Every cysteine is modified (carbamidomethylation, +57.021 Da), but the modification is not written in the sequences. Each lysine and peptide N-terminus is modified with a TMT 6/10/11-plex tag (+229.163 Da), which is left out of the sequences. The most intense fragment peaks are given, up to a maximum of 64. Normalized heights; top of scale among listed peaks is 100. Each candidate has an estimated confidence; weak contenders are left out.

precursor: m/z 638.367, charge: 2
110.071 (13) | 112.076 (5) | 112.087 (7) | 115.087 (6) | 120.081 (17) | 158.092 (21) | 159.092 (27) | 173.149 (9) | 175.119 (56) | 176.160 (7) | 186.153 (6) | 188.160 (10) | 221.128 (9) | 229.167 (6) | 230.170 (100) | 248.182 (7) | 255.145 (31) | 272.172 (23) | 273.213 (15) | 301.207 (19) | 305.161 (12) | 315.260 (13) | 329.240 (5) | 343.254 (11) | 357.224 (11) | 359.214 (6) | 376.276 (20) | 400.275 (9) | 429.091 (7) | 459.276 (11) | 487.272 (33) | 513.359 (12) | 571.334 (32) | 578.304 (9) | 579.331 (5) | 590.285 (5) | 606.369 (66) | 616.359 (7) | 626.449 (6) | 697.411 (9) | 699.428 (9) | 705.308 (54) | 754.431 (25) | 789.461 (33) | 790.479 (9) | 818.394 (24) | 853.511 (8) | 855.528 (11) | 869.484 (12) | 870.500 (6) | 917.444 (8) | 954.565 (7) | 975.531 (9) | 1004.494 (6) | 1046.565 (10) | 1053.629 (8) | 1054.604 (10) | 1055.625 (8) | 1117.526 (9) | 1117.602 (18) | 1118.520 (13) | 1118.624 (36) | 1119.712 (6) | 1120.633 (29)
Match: AGEPLGVTFR
Conf.: 99%
Molecular formula: C55[13C]4H95N14[15N]O16 | Calculated monoisotopic mass: 1274.7186 Da | Explained intensity: 37% | Bonds covered: 7 of 9 | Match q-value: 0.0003 | Protein match: Protein associated with LIN7 2, MAGUK p55 family member (Pals2, B5DFE0) | Location: 163-172 | Species: Rattus norvegicus | Order not fixed by the main ion series: G2-E3, P4-L5
Peak assignments:
  112.087 immonium R-NH3
  120.081 immonium F
  158.092 y1-NH3+
  175.119 y1+
  230.170 whole tag
  273.213 a1+
  301.207 b1+
  305.161 y2-NH3+
  459.276 a3+
  487.272 b3+
  579.331 y5+
  697.411 b5+
  754.431 b6+
  789.461 y7+
  853.511 b7+
  954.565 b8+
  975.531 y9+

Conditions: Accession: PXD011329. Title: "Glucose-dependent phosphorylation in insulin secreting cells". The sample was taken from Rattus norvegicus. Sample details: strain: INS-1E; material: cell lysate; medium: Krebs-Ringer bicarbonate HEPES buffer; multiplexed conditions: high glucose 16.7 mM and low glucose 2.5 mM at 5, 30 and 60 min. Digestion enzyme: trypsin. MS used: LTQ Orbitrap Elite.